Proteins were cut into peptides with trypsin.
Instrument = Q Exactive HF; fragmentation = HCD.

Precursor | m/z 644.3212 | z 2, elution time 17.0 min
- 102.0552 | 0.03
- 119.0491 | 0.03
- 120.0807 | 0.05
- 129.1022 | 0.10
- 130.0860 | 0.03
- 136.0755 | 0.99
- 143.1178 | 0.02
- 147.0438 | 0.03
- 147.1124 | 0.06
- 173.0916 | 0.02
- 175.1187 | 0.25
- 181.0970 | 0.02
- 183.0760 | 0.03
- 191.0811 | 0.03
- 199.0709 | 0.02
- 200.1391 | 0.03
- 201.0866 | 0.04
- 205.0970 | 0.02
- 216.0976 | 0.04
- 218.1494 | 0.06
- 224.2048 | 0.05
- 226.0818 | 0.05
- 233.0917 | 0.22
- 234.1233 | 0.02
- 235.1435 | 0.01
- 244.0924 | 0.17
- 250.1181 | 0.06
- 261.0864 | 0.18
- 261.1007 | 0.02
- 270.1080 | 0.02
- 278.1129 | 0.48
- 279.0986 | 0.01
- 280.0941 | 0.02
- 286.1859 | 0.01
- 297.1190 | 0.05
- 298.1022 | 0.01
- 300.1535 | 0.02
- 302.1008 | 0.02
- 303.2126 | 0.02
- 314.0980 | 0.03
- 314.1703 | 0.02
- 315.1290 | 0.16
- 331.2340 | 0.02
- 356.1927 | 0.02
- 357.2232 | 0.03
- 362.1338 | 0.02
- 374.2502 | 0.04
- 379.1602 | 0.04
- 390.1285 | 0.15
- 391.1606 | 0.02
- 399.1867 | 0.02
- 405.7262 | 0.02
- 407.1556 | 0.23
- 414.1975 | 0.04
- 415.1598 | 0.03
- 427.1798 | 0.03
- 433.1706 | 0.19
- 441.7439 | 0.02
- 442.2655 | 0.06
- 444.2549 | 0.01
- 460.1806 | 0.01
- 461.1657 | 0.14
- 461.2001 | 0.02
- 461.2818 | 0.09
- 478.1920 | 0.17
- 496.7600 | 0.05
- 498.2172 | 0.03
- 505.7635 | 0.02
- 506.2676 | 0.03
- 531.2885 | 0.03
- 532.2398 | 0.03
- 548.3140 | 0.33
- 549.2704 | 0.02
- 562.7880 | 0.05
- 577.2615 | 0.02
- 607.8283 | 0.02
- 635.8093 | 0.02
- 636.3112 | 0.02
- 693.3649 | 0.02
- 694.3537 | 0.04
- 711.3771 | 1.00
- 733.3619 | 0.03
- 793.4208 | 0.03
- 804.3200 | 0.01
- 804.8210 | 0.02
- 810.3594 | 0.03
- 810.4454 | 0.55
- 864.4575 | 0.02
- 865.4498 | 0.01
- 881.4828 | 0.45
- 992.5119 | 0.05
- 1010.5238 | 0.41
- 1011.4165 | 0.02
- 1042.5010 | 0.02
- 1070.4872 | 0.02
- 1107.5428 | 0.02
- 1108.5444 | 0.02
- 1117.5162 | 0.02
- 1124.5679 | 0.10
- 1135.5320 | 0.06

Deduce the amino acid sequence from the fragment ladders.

The precursor ion (m/z 644.3212, charge 2+) has a neutral mass of 1286.628 Da.

y series, reading in from the C-terminus, initial value water plus a proton (19.018):
y1 175.1187: +156.1009 = R
y2 303.2126: +128.0939 = K
y3 374.2502: +71.0376 = A
y4 461.2818: +87.0316 = S
y5 548.3140: +87.0322 = S
y6 711.3771: +163.0631 = Y
y7 810.4454: +99.0683 = V
y8 881.4828: +71.0374 = A
y9 1010.5238: +129.0410 = E
y10 1124.5679: +114.0441 = N
Gap from the last y ion to MH+: 163.07 = Y

b series, read from the N-terminus, starting from a proton (1.007):
b2 278.1129: +277.1056 = a gap that may be N + Y (this step gives no order)
b3 407.1556: +129.0427 = E
b4 478.1920: +71.0364 = A
b5 577.2615: +99.0695 = V

Calculated mass 1286.626 Da; matched peptide YNEAVYSSAKR.

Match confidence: very strong
Peaks accounted for: 102.0552 (immonium E), 136.0755 (immonium Y), 173.0916 (internal EA-CO), 175.1187 (y1), 183.0760 (internal EA-H2O), 200.1391 (internal AK), 201.0866 (internal EA), 216.0976 (internal NE-CO), 226.0818 (internal NE-H2O), 244.0924 (internal NE), 250.1181 (a2), 261.0864 (b2-NH3), 278.1129 (b2), 286.1859 (y2-NH3), 297.1190 (internal NEA-H2O), 300.1535 (internal EAV), 303.2126 (y2), 315.1290 (internal NEA), 356.1927 (y6^2), 357.2232 (y3-NH3), 374.2502 (y3), 379.1602 (a3), 390.1285 (b3-NH3), 405.7262 (y7^2), 407.1556 (b3), 414.1975 (internal NEAV), 444.2549 (y4-NH3), 460.1806 (b4-H2O), 461.1657 (b4-NH3), 461.2818 (y4), 478.1920 (b4), 496.7600 (y9-H2O^2), 505.7635 (y9^2), 531.2885 (y5-NH3), 548.3140 (y5), 562.7880 (y10^2), 577.2615 (b5), 635.8093 (precursor-NH3^2), 636.3112 (precursor-NH3^2 isotope), 693.3649 (y6-H2O), 694.3537 (y6-NH3), 711.3771 (y6), 793.4208 (y7-NH3), 810.4454 (y7), 864.4575 (y8-NH3), 881.4828 (y8), 992.5119 (y9-H2O), 1010.5238 (y9), 1107.5428 (y10-NH3), 1108.5444 (y10-NH3 isotope), 1124.5679 (y10)